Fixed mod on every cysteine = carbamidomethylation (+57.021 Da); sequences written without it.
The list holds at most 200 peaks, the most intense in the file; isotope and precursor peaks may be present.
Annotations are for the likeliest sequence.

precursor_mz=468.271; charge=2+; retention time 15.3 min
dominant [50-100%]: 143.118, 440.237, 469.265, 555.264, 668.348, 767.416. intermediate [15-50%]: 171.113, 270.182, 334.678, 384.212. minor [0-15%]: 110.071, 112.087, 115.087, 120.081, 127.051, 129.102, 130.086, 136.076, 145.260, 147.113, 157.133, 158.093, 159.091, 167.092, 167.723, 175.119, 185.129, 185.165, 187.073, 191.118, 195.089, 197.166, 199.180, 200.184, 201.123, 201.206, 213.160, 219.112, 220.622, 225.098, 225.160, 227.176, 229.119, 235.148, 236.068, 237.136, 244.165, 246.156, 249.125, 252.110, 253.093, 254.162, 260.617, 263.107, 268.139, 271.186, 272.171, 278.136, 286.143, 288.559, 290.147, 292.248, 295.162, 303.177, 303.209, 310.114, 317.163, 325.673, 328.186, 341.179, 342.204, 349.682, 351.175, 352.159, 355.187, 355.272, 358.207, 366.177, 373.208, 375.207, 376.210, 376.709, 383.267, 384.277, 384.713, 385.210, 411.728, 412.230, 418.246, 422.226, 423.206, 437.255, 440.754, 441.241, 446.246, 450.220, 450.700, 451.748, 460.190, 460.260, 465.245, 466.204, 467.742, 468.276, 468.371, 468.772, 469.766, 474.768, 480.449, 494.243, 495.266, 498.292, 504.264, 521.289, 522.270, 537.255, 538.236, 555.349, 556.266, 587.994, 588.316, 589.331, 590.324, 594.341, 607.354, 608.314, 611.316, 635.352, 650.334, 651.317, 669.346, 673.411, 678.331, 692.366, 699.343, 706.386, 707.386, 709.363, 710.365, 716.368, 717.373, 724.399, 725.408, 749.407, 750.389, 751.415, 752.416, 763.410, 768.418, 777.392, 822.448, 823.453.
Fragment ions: 147.11 is y1, 244.17 is y2, 358.21 is y3, 495.27 is y4, 594.34 is y5, 709.36 is y6, 355.19 is y6^2, 822.45 is y7, 411.73 is y7^2, 227.18 is b2, 342.20 is b3, 129.10 is y1-H2O, 130.09 is y1-NH3, 341.18 is y3-NH3, 199.18 is a2, 110.07 is immonium H, 200.18 is a2 iso1, 412.23 is y7^2 iso1, 710.37 is y6 iso1, 823.45 is y7 iso1
Rank 1: LLDVHNPK
Match probability: 0.75
Precursor neutral mass: 934.527 Da

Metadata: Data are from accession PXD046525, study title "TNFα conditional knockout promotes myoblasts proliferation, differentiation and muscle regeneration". The material is from Mus musculus. Sample conditions: material: primary myoblasts; genotype: floxed control (Tnf flox); time: 2 days differentiation; extract: cytoplasmic protein fraction. Peptides were generated by digestion with trypsin. The spectra come from Orbitrap Exploris 480, and fragmentation was by HCD.